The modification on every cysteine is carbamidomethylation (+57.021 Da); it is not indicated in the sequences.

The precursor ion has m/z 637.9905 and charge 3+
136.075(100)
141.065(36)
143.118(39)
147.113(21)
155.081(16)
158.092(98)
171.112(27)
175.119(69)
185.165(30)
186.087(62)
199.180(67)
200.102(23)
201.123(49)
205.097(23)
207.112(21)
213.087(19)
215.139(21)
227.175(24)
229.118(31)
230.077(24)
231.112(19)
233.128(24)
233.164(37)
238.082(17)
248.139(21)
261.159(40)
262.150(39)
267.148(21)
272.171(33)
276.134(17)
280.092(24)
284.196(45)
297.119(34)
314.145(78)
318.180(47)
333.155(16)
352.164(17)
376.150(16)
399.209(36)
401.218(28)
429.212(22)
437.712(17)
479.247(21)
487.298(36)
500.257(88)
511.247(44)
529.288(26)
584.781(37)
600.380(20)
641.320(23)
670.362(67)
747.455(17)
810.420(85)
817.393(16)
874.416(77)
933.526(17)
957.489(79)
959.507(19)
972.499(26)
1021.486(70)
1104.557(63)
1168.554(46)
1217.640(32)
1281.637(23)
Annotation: 158.092 = a2; 175.119 = y1; 186.087 = b2; 262.150 = y2; 284.196 = int. GIL; 297.119 = b3-17; 314.145 = b3; 318.180 = int. FGI; 333.155 = int. QFG; 352.164 = int. FFG; 399.209 = y3; 437.712 = y8^2+; 479.247 = y9-64^2+; 500.257 = y4; 511.247 = y9^2+; 584.781 = y10^2+; 641.320 = y11^2+; 670.362 = y6; 810.420 = y8-64; 817.393 = y7; 874.416 = y8; 957.489 = y9-64; 1021.486 = y9; 1104.557 = y10-64; 1168.554 = y10; 1217.640 = y11-64; 1281.637 = y11
Likeliest peptide: NAQFGILFFGM(ox)GITHSR (prob. 0.99)
PTMs: oxidation on M11 | Monoisotopic mass: 1910.9461 Da | Precursor mass error: +1.8 ppm | Share of listed intensity explained: 56% | Backbone bonds with an ion: 12 of 16 | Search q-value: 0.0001 | Order taken from the database: N1-A2, F4-I6, G12-I13

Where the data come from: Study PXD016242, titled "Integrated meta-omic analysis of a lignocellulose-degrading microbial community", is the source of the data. Sample details: organism: SEM1b microbial consortium (Ruminiclostridium thermocellum, Coprothermobacter proteolyticus, Methanothermobacter thermautotrophicus and others); material: cells from culture; medium: spruce cellulose medium; time: 18 h. Protease: trypsin. MS2 spectra: HCD, acquired on Q Exactive.